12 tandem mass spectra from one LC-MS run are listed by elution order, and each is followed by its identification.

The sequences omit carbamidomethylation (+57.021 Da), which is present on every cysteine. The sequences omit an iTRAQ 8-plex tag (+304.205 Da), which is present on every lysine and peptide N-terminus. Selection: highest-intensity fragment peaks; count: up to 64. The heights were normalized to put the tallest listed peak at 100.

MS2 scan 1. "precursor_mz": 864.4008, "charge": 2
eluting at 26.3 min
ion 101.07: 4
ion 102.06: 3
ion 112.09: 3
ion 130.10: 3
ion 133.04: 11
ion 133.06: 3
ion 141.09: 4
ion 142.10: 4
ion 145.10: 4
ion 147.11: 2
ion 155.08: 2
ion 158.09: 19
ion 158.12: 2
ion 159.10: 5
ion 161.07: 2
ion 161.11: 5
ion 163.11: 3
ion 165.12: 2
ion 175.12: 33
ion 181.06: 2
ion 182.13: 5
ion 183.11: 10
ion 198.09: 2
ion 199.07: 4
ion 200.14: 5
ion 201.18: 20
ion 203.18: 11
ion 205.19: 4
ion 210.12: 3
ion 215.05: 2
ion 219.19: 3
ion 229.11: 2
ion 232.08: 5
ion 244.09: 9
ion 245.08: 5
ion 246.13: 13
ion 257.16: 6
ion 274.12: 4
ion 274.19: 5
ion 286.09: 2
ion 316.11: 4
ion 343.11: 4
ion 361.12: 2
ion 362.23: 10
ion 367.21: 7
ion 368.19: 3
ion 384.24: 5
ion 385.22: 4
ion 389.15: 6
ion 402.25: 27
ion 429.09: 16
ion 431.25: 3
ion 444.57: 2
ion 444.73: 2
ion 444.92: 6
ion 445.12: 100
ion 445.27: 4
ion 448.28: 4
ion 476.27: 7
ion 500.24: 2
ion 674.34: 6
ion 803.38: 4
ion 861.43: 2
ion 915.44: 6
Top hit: GNM(+15.99)DEACIDQVR (99%)
Stretches of unproven order: M3-E5, A6-D9
Interpreted peaks:
| m/z | ion |
|---|---|
| 175.12 | y1 |
| 402.25 | y3 |
| 158.09 | y1-17 |
| 133.04 | immonium C(cam) |
| 362.23 | b1 |
| 476.27 | b2 |
| 674.34 | b4-64 |
| 389.15 | int. CID |
| 257.16 | y2-17 |
| 384.24 | y3-18 |
| 274.19 | y2 |
| 385.22 | y3-17 |
| 448.28 | a2 |
| 343.11 | int. EAC-18 |
| 803.38 | b5-64 |
| 101.07 | immonium Q |
| 316.11 | int. DEA |
| 112.09 | immonium R-17 |
| 102.06 | immonium E |
| 500.24 | y4-17 |
| 361.12 | int. EAC |
| 861.43 | y7 |

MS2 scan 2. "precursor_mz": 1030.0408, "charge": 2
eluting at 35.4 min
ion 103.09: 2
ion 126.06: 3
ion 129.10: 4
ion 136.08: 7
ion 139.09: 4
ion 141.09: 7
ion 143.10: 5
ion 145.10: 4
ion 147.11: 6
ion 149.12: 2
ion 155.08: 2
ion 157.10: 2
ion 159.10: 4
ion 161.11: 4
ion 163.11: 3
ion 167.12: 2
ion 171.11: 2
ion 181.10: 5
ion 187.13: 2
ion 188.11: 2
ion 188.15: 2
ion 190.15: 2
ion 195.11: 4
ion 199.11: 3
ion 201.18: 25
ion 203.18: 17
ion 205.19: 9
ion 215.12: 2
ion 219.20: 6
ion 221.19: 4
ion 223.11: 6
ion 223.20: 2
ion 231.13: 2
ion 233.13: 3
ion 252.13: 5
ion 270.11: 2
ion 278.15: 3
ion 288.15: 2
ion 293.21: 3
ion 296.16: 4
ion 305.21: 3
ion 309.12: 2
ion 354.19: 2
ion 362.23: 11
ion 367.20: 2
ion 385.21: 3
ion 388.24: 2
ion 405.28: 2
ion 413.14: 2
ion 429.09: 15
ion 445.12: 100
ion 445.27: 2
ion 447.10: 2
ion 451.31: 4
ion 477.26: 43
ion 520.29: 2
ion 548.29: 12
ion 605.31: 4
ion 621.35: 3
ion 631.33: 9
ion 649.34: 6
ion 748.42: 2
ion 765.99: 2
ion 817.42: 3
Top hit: GDATVSYEDPPTAK (90%)
Stretches of unproven order: V5-A13
Interpreted peaks:
| m/z | ion |
|---|---|
| 477.26 | b2 |
| 548.29 | b3 |
| 362.23 | b1 |
| 631.33 | b4-18 |
| 136.08 | immonium Y |
| 649.34 | b4 |
| 296.16 | int. PPT |
| 451.31 | y1 |
| 278.15 | int. PPT-18 |
| 621.35 | a4 |
| 305.21 | tag ion |
| 817.42 | b6-18 |
| 367.20 | int. PPTA |
| 520.29 | a3 |
| 288.15 | int. TVS |

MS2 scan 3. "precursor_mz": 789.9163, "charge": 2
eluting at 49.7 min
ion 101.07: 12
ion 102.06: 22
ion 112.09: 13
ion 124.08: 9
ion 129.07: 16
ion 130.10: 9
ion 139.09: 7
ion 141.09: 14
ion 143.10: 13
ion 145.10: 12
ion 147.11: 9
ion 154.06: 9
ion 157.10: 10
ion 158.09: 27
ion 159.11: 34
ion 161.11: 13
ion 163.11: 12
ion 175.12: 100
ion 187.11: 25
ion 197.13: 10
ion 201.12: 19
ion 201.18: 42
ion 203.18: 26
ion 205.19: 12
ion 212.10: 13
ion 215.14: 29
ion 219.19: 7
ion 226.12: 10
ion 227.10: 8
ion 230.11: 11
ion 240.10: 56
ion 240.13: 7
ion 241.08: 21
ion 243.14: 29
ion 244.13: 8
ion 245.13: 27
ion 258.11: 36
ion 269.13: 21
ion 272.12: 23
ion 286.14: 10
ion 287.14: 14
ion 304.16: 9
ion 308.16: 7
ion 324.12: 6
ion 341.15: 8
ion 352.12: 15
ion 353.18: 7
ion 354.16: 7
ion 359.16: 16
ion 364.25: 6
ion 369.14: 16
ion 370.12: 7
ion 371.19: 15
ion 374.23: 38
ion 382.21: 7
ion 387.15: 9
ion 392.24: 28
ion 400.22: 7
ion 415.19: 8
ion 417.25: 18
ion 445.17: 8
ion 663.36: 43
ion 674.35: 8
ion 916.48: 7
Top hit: SVGDIEQELER (99%)
Stretches of unproven order: V2-D4, I5-E6, Q7-E8
Interpreted peaks:
| m/z | ion |
|---|---|
| 175.12 | y1 |
| 663.36 | b4 |
| 392.24 | b1 |
| 158.09 | y1-17 |
| 272.12 | int. VGD |
| 102.06 | immonium E |
| 417.25 | y3 |
| 369.14 | int. EQE-18 |
| 371.19 | int. IEQ |
| 287.14 | y2-17 |
| 112.09 | immonium R-17 |
| 101.07 | immonium Q |
| 286.14 | int. GDI |
| 304.16 | y2 |
| 387.15 | int. EQE |
| 674.35 | y5 |
| 415.19 | int. GDIE |
| 400.22 | y3-17 |
| 353.18 | int. IEQ-18 |
| 916.48 | y7 |
| 364.25 | a1 |

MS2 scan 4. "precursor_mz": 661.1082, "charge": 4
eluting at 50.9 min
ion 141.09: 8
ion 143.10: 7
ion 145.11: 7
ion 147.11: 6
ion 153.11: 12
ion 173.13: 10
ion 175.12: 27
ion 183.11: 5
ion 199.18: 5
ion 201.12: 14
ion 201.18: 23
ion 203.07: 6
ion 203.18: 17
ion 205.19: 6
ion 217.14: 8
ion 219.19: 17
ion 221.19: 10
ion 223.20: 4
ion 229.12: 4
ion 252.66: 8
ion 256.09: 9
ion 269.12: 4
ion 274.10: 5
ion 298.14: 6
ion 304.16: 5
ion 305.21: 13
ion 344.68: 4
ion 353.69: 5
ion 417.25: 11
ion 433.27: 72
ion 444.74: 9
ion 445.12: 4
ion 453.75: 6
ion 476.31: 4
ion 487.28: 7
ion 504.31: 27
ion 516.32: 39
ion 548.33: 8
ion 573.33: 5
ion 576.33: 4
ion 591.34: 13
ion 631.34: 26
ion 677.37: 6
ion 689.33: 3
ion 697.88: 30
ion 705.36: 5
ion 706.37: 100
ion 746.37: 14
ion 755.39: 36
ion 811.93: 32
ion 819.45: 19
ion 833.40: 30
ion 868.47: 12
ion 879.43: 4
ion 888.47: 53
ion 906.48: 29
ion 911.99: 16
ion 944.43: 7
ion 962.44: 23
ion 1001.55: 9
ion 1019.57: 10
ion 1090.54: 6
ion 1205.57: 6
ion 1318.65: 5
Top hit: QASDLSLIDKESDDVLER (99%)
Stretches of unproven order: none
Interpreted peaks:
| m/z | ion |
|---|---|
| 706.37 | b4 |
| 433.27 | b1 |
| 888.47 | b6-18 |
| 516.32 | y4 |
| 755.39 | y10^2 |
| 811.93 | y11^2 |
| 833.40 | y7 |
| 697.88 | y9^2 |
| 906.48 | b6 |
| 175.12 | y1 |
| 504.31 | b2 |
| 631.34 | y5 |
| 962.44 | y8 |
| 819.45 | b5 |
| 911.99 | y13^2 |
| 746.37 | y6 |
| 201.12 | int. LS |
| 591.34 | b3 |
| 305.21 | tag ion |
| 868.47 | y12^2 |
| 417.25 | y3 |
| 1019.57 | b7 |
| 173.13 | int. LS-28 |
| 1001.55 | b7-18 |
| 256.09 | int. ASD-18 |
| 548.33 | int. DK |
| 487.28 | b2-17 |
| 944.43 | y8-18 |
| 203.07 | int. SD |
| 677.37 | int. DKE |
| 274.10 | int. ASD |
| 304.16 | y2 |
| 183.11 | int. LS-18 |
| 573.33 | b3-18 |
| 229.12 | int. DL |
| 476.31 | a2 |
| 689.33 | b4-17 |

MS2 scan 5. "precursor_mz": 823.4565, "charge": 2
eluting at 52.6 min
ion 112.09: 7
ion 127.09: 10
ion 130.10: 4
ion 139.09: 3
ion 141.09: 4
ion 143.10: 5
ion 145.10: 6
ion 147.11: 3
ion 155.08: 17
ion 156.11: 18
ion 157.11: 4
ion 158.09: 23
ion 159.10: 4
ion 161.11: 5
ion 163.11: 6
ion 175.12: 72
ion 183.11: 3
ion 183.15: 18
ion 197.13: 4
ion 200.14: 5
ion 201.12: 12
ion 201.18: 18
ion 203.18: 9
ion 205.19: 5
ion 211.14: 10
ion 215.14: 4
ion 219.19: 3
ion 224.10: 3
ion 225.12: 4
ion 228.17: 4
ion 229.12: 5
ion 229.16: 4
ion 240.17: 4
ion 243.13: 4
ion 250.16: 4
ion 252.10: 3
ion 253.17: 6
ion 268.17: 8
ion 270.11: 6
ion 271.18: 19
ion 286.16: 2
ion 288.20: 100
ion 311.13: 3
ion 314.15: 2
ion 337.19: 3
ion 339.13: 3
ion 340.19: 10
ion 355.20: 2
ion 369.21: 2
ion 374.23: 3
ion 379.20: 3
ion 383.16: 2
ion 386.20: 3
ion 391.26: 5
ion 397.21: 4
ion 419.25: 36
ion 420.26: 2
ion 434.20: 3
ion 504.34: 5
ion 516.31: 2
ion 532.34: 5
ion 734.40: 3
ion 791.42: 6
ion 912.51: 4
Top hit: NLSDGPLELDLR (99%)
Stretches of unproven order: S3-D4, P6-E8, L9-D10
Interpreted peaks:
| m/z | ion |
|---|---|
| 288.20 | y2 |
| 175.12 | y1 |
| 419.25 | b1 |
| 158.09 | y1-17 |
| 271.18 | y2-17 |
| 183.15 | int. PL-28 |
| 155.08 | int. GP |
| 201.12 | int. LS |
| 340.19 | int. PLE |
| 211.14 | int. PL |
| 127.09 | int. GP-28 |
| 268.17 | int. GPL |
| 112.09 | immonium R-17 |
| 791.42 | b5 |
| 270.11 | int. DGP |
| 504.34 | a2 |
| 532.34 | b2 |
| 391.26 | a1 |
| 229.12 | int. LD |
| 215.14 | int. LE-28 |
| 912.51 | y8 |
| 225.12 | int. LE-18 |
| 243.13 | int. LE |
| 397.21 | int. GPLE |
| 157.11 | y1-18 |
| 183.11 | int. LS-18 |
| 734.40 | b4 |
| 386.20 | y3-17 |
| 516.31 | y4 |
| 420.26 | b1 iso1 |

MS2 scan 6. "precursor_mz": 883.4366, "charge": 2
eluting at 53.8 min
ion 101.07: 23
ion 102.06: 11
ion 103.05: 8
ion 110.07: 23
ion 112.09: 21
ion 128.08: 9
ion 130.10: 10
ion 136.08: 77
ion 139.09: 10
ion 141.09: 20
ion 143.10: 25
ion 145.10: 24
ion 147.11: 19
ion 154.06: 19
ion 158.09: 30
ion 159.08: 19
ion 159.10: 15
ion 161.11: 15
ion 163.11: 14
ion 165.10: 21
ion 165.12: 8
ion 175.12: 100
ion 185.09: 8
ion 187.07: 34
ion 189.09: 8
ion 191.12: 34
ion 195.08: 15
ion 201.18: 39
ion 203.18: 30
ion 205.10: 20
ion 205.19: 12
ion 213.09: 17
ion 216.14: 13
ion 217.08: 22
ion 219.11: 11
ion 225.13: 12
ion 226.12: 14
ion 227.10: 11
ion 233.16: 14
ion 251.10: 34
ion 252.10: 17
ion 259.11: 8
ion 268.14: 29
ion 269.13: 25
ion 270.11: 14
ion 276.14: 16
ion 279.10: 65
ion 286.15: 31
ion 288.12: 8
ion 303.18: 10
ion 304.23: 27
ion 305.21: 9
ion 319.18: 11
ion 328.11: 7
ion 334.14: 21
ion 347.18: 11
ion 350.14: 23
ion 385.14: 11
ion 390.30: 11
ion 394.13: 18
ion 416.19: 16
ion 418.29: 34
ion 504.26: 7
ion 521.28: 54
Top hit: LFGETDYDAFQR (90%)
Stretches of unproven order: F2-D8, A9-F10
Interpreted peaks:
| m/z | ion |
|---|---|
| 175.12 | y1 |
| 136.08 | immonium Y |
| 521.28 | y4 |
| 418.29 | b1 |
| 286.15 | y2-17 |
| 158.09 | y1-17 |
| 101.07 | immonium Q |
| 350.14 | int. YDA |
| 334.14 | int. FGE |
| 112.09 | immonium R-17 |
| 394.13 | int. DYD |
| 270.11 | int. GET-18 |
| 102.06 | immonium E |
| 390.30 | a1 |
| 303.18 | y2 |
| 305.21 | tag ion |
| 288.12 | int. GET |
| 504.26 | y4-17 |

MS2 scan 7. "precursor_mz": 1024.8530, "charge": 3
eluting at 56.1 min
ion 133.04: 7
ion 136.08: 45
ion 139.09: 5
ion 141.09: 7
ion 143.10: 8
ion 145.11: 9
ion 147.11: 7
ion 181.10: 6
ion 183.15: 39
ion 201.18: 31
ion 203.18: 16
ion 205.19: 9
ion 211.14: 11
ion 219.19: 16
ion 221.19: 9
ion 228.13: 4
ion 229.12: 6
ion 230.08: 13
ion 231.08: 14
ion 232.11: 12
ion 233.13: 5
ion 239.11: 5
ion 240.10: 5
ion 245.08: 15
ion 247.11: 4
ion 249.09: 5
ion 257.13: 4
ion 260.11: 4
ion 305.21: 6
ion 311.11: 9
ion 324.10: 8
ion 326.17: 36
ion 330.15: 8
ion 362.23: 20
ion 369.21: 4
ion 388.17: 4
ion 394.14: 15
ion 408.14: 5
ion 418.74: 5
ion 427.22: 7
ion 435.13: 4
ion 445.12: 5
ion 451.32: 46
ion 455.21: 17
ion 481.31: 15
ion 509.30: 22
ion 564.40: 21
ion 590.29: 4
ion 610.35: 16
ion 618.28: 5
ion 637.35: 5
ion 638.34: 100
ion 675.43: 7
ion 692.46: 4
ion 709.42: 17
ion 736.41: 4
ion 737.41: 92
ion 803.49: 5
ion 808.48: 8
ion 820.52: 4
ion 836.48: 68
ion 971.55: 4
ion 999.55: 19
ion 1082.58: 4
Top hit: GFEVVYM(+15.99)TEPIDEYCVQQLK (99%)
Stretches of unproven order: M7-V16
Interpreted peaks:
| m/z | ion |
|---|---|
| 638.34 | b3 |
| 737.41 | b4 |
| 836.48 | b5 |
| 451.32 | y1 |
| 136.08 | immonium Y |
| 183.15 | int. PI-28 |
| 326.17 | int. PID |
| 509.30 | b2 |
| 564.40 | y2 |
| 362.23 | b1 |
| 999.55 | b6 |
| 709.42 | a4 |
| 455.21 | int. EPID |
| 610.35 | a3 |
| 245.08 | int. DE |
| 481.31 | a2 |
| 231.08 | int. M(+15.99)T-18 |
| 232.11 | int. CV-28 |
| 211.14 | int. PI |
| 311.11 | int. YM(+15.99) |
| 808.48 | a5 |
| 324.10 | int. YC |
| 675.43 | y3-17 |
| 133.04 | immonium C(cam) |
| 305.21 | tag ion |
| 229.12 | int. EV |
| 408.14 | int. DEY |
| 803.49 | y4-17 |
| 249.09 | int. M(+15.99)T |
| 618.28 | int. PIDEY |
| 971.55 | a6 |
| 692.46 | y3 |
| 820.52 | y4 |
| 260.11 | int. CV |
| 257.13 | int. QQ |
| 388.17 | int. CVQ |
| 228.13 | int. VQ |
| 1082.58 | b7-64 |

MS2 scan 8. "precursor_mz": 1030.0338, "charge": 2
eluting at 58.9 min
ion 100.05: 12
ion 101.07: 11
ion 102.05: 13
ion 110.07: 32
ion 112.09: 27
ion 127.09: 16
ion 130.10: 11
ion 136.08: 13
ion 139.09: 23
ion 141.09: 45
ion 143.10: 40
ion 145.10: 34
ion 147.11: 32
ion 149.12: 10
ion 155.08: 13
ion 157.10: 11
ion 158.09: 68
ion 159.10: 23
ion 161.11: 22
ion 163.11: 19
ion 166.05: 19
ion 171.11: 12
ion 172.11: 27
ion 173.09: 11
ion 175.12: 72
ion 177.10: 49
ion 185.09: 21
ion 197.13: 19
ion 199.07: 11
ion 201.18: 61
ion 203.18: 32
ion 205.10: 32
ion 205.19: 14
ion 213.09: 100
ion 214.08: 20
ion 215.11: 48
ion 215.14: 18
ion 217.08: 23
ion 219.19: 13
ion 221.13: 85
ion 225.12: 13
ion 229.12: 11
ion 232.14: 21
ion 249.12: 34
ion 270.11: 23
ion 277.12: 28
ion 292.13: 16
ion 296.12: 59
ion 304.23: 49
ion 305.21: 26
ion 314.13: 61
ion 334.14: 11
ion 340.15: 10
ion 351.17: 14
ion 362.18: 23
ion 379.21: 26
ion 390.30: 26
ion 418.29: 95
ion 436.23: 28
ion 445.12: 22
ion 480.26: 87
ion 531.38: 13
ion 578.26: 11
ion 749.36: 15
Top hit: LLSSGFEIDTPDTFGR (90%)
Stretches of unproven order: S3-D12
Interpreted peaks:
| m/z | ion |
|---|---|
| 418.29 | b1 |
| 480.26 | y4 |
| 175.12 | y1 |
| 158.09 | y1-17 |
| 314.13 | int. DTP |
| 296.12 | int. DTP-18 |
| 215.11 | y2-17 |
| 112.09 | immonium R-17 |
| 390.30 | a1 |
| 379.21 | y3 |
| 305.21 | tag ion |
| 362.18 | y3-17 |
| 232.14 | y2 |
| 292.13 | int. SGF |
| 102.05 | immonium E |
| 531.38 | b2 |
| 334.14 | int. GFE |
| 578.26 | y5-17 |

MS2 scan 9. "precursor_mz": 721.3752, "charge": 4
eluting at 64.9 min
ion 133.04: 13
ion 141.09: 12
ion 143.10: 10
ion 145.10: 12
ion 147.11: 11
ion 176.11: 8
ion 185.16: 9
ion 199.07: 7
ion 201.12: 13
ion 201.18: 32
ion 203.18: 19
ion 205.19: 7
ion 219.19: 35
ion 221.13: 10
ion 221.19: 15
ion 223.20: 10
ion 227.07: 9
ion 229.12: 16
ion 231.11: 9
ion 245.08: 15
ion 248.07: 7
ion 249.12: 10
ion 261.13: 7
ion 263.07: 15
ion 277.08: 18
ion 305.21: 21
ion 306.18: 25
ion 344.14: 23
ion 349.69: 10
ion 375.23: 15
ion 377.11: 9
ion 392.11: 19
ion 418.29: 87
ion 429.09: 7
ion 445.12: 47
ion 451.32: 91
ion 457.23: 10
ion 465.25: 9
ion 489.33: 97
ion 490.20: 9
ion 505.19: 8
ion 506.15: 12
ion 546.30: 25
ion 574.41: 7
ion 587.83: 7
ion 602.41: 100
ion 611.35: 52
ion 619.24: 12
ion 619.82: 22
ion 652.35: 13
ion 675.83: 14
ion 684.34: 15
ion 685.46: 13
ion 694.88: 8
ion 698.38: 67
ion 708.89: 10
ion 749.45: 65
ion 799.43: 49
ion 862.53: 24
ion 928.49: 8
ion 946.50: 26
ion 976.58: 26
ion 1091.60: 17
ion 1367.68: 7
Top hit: LALM(+15.99)LNDM(+15.99)ELVEDIFTSCK (99%)
Stretches of unproven order: M8-E9, L10-I14
Interpreted peaks:
| m/z | ion |
|---|---|
| 602.41 | b3 |
| 489.33 | b2 |
| 451.32 | y1 |
| 418.29 | b1 |
| 698.38 | y3 |
| 749.45 | b4 |
| 611.35 | y2 |
| 799.43 | y4 |
| 976.58 | b6 |
| 946.50 | y5 |
| 306.18 | y2^2 |
| 862.53 | b5 |
| 344.14 | int. VED |
| 305.21 | tag ion |
| 392.11 | int. DM(+15.99)E |
| 277.08 | int. M(+15.99)E |
| 1091.60 | b7 |
| 229.12 | int. VE |
| 245.08 | int. ED |
| 263.07 | int. DM(+15.99) |
| 685.46 | b4-64 |
| 201.12 | int. VE-28 |
| 133.04 | immonium C(cam) |
| 506.15 | int. NDM(+15.99)E |
| 249.12 | int. FT |
| 221.13 | int. FT-28 |
| 349.69 | y3^2 |
| 457.23 | int. LVED |
| 227.07 | int. ED-18 |
| 377.11 | int. NDM(+15.99) |
| 490.20 | int. M(+15.99)LND |
| 231.11 | int. FT-18 |
| 505.19 | int. DM(+15.99)EL |
| 928.49 | y5-18 |
| 248.07 | int. SC |
| 261.13 | int. LM(+15.99) |
| 574.41 | a3 |
| 1367.68 | b9 |

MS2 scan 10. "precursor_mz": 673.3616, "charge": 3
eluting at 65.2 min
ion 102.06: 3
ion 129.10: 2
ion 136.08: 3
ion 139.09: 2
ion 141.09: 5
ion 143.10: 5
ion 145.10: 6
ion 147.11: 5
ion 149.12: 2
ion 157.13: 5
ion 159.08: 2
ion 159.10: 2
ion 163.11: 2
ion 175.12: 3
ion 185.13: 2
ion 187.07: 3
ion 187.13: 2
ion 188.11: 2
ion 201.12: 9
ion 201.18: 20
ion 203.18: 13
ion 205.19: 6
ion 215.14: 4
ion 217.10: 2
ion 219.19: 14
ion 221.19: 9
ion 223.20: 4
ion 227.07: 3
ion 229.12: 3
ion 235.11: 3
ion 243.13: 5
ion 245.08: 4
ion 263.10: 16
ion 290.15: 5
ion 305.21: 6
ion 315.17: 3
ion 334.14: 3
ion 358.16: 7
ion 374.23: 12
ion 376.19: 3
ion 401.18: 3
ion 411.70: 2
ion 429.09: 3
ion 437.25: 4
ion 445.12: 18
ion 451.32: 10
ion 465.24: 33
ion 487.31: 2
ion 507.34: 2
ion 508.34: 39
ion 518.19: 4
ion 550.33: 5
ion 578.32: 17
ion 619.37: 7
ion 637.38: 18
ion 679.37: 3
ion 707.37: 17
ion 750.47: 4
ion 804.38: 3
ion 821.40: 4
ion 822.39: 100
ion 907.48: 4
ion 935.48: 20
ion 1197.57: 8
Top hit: CLEDIFDALEGK (99%)
Stretches of unproven order: F6-D7, A8-L9
Interpreted peaks:
| m/z | ion |
|---|---|
| 822.39 | b4 |
| 508.34 | y2 |
| 465.24 | b1 |
| 935.48 | b5 |
| 637.38 | y3 |
| 578.32 | b2 |
| 707.37 | b3 |
| 263.10 | int. FD |
| 451.32 | y1 |
| 201.12 | int. DI-28 |
| 1197.57 | b7 |
| 619.37 | y3-18 |
| 358.16 | int. LED |
| 305.21 | tag ion |
| 243.13 | int. LE |
| 550.33 | a2 |
| 157.13 | int. AL-28 |
| 437.25 | a1 |
| 245.08 | int. ED |
| 215.14 | int. LE-28 |
| 907.48 | a5 |
| 102.06 | immonium E |
| 334.14 | int. FDA |
| 229.12 | int. DI |
| 376.19 | int. DIF |
| 235.11 | int. FD-28 |
| 227.07 | int. ED-18 |
| 679.37 | a3 |
| 804.38 | b4-18 |
| 187.07 | int. DA |
| 159.08 | int. DA-28 |
| 185.13 | int. AL |

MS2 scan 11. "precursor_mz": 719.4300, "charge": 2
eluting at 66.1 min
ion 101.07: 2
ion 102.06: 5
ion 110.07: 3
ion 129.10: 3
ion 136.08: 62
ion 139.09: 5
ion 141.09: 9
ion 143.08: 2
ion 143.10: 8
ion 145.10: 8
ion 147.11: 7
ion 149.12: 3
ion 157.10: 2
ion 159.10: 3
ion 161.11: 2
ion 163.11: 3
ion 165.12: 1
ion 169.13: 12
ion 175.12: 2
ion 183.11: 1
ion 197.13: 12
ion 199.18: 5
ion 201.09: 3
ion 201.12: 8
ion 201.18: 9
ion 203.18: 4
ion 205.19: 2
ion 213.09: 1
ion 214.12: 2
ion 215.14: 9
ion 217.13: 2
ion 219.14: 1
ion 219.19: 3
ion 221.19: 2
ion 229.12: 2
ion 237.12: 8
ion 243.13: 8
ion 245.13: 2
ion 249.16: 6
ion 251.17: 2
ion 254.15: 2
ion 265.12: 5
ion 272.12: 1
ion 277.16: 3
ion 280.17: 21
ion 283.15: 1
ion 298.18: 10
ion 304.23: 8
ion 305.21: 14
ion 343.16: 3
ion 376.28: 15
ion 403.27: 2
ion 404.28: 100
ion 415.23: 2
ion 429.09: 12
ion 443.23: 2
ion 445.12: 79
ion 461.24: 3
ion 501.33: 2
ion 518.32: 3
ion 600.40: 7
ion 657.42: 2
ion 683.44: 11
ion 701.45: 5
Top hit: VPVTYLELLS (98%)
Stretches of unproven order: Y5-L8, L9-S10
Interpreted peaks:
| m/z | ion |
|---|---|
| 404.28 | b1 |
| 136.08 | immonium Y |
| 280.17 | int. PVT-18 |
| 376.28 | a1 |
| 305.21 | tag ion |
| 683.44 | b4-18 |
| 298.18 | int. PVT |
| 201.12 | y2-18 |
| 600.40 | b3 |
| 102.06 | immonium E |
| 701.45 | b4 |
| 461.24 | int. PVTY |
| 501.33 | b2 |
| 219.14 | y2 |

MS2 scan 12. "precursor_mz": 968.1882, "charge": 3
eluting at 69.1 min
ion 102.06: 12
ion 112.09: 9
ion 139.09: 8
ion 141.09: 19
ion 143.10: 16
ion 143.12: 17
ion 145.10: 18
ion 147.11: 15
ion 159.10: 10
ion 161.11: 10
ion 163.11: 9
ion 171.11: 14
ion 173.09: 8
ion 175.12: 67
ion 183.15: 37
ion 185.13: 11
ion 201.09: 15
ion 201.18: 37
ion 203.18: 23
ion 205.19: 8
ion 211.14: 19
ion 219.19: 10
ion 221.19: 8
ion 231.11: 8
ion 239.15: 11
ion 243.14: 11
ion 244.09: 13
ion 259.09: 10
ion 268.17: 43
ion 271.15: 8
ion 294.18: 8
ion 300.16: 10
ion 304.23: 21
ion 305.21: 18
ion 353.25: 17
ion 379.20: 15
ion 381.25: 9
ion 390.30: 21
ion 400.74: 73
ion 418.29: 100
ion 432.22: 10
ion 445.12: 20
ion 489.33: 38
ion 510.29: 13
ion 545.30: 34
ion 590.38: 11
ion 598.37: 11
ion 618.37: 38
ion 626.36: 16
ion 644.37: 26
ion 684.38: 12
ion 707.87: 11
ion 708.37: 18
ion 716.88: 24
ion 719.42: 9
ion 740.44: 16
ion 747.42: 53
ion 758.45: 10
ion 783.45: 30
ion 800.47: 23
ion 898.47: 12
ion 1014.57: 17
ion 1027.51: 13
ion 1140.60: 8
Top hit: LAEEPLGLEVDQFLEDVRLQER (90%)
Stretches of unproven order: P5-G7, L8-D11, Q12-D16, V17-R18, Q20-E21
Interpreted peaks:
| m/z | ion |
|---|---|
| 418.29 | b1 |
| 400.74 | y6^2 |
| 175.12 | y1 |
| 747.42 | b4 |
| 268.17 | int. PLG |
| 618.37 | b3 |
| 489.33 | b2 |
| 183.15 | int. PL-28 |
| 545.30 | y4 |
| 783.45 | y6-17 |
| 716.88 | y11^2 |
| 800.47 | y6 |
| 390.30 | a1 |
| 211.14 | int. PL |
| 305.21 | tag ion |
| 708.37 | y11-17^2 |
| 1014.57 | b7 |
| 143.12 | int. LG-28 |
| 201.09 | int. AE |
| 171.11 | int. LG |
| 510.29 | int. PLGLE |
| 244.09 | int. DQ |
| 1027.51 | y8-17 |
| 898.47 | y7-17 |
| 684.38 | y5-17 |
| 102.06 | immonium E |
| 707.87 | y11-18^2 |
| 590.38 | a3 |
| 243.14 | int. LE |
| 259.09 | int. EE |
| 432.22 | y3 |
| 300.16 | int. GLE |
| 112.09 | immonium R-17 |
| 719.42 | a4 |
| 381.25 | int. PLGL |
| 1140.60 | y9-17 |
| 173.09 | int. AE-28 |

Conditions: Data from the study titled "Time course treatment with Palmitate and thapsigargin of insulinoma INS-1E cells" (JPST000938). Sampled organism(s): Rattus rattus. Digestion: trypsin. Run on LTQ Orbitrap Velos, fragmented with HCD.